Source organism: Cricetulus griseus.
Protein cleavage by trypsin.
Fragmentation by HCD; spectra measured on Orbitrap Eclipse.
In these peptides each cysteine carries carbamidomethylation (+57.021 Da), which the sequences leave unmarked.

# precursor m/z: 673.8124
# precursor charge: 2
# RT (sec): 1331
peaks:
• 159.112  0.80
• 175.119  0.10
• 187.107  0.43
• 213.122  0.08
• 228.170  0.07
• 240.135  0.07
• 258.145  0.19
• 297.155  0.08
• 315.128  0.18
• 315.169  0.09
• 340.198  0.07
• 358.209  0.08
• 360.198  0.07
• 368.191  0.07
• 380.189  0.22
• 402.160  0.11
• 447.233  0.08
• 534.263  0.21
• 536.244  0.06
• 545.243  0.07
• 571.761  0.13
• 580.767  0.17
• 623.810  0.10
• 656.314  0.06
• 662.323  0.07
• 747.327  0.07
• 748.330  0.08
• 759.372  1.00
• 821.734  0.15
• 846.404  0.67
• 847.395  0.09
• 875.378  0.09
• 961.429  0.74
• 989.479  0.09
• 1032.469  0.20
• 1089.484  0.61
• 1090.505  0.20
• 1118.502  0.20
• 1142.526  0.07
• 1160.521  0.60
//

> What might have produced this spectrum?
{"SVAGADSPQSSANR": 0.99}

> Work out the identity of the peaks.
159.112 = a2; 175.119 = y1; 187.107 = b2; 240.135 = b3-18; 258.145 = b3; 297.155 = b4-18; 315.128 = internal AGAD; 315.169 = b4; 360.198 = y3; 368.191 = b5-18; 380.189 = y7^2+; 447.233 = y4; 534.263 = y5; 536.244 = y11-18^2+; 545.243 = y11^2+; 571.761 = y12-18^2+; 580.767 = y12^2+; 662.323 = y6; 759.372 = y7; 846.404 = y8; 961.429 = y9; 1032.469 = y10; 1089.484 = y11; 1142.526 = y12-18; 1160.521 = y12